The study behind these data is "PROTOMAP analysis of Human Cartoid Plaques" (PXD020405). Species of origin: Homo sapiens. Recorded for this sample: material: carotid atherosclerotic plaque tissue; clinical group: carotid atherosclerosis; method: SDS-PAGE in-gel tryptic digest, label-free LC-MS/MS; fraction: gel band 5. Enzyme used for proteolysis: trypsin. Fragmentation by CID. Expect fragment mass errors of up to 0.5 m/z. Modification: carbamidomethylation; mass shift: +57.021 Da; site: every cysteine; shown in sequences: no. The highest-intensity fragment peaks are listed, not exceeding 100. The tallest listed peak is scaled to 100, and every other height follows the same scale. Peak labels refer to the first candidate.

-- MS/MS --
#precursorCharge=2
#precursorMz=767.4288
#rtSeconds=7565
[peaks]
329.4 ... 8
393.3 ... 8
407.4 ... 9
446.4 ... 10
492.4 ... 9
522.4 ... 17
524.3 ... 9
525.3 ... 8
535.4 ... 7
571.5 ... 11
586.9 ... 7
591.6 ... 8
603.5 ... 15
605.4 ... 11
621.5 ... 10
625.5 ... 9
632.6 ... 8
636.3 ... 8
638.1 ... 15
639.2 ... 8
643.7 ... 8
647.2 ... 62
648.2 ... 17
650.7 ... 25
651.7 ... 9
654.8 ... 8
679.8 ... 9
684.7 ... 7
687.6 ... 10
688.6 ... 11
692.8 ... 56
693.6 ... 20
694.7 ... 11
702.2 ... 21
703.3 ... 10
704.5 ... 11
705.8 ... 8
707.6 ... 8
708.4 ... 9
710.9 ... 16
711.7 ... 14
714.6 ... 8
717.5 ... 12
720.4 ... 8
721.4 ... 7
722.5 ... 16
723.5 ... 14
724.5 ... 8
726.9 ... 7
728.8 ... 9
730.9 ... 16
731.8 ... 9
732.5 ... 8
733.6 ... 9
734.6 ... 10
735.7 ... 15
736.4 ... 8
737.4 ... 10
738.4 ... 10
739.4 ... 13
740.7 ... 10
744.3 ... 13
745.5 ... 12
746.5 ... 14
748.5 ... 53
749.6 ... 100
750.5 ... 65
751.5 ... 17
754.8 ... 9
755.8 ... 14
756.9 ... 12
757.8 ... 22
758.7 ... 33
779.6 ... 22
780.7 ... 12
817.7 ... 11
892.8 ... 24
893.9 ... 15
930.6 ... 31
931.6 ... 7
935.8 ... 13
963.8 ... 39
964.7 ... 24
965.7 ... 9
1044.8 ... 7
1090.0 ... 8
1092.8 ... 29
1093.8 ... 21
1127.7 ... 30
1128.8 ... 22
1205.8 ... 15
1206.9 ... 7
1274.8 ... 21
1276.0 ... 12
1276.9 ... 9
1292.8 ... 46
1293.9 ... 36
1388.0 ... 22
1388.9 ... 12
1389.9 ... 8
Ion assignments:
407.4	y3
522.4	y4
650.7	y5
779.6	y6
963.8	y8
1092.8	y9
1205.8	y10
603.5	y10++
1292.8	y11
647.2	y11++
329.4	b3
571.5	b5
1127.7	b10
1274.8	b11
1388.0	b12
632.6	y5-H2O
625.5	b6-NH3
758.7	precursor-H2O++
651.7	y5 isotope
780.7	y6 isotope
964.7	y8 isotope
1093.8	y9 isotope
1128.8	b10 isotope
1206.9	y10 isotope
1276.0	b11 isotope
1293.9	y11 isotope
1388.9	b12 isotope
Best hit: LQSLEAIEKDFLK (confidence 0.99)
Modified residues: none
Formula: C70H116N16O22
Monoisotopic mass: 1532.8450 Da
Cleavages seen: 10 of 12
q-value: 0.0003
Protein's organism: Homo sapiens